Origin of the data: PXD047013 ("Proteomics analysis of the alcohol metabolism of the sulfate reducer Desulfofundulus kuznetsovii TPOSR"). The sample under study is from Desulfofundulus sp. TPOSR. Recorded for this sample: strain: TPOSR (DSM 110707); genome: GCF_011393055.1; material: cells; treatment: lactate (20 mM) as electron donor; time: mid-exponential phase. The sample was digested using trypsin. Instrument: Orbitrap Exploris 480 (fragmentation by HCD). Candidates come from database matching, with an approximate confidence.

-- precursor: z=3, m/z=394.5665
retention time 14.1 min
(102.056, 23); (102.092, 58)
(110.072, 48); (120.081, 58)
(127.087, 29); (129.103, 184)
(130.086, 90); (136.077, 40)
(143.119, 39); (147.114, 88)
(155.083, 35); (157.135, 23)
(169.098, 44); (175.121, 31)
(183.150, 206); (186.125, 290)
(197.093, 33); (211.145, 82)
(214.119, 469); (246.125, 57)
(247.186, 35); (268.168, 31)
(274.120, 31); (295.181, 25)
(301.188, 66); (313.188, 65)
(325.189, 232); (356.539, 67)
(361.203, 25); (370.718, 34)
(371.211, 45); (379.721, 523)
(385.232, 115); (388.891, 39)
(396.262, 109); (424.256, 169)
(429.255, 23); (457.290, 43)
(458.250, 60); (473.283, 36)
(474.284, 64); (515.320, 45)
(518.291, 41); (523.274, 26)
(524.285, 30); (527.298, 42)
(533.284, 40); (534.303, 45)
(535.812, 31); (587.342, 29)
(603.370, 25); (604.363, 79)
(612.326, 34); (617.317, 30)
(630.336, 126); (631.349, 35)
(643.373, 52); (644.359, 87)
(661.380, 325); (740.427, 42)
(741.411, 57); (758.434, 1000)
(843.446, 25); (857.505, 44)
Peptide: KVN(-nh3)VPGFRPGK
Confidence: 50%
Fragment assignments:
120.08 imm F
127.09 internal PG-CO
129.10 y1-H2O
130.09 y1-NH3
147.11 y1
155.08 internal PG
169.10 internal VN(-nh3)-CO
186.13 y2-H2O
197.09 internal VN(-nh3)
211.15 b2-NH3
301.19 y3
325.19 b3
371.21 y7-NH3^2+
379.72 y7^2+
388.89 prec-NH3^3+
396.26 a4
424.26 b4
429.26 y8^2+
457.29 y4
458.25 internal PGFR
518.29 b10^2+
527.30 y10^2+
604.36 y5
612.33 internal PGFRPG
644.36 y6-NH3
661.38 y6
741.41 y7-NH3
758.43 y7
857.51 y8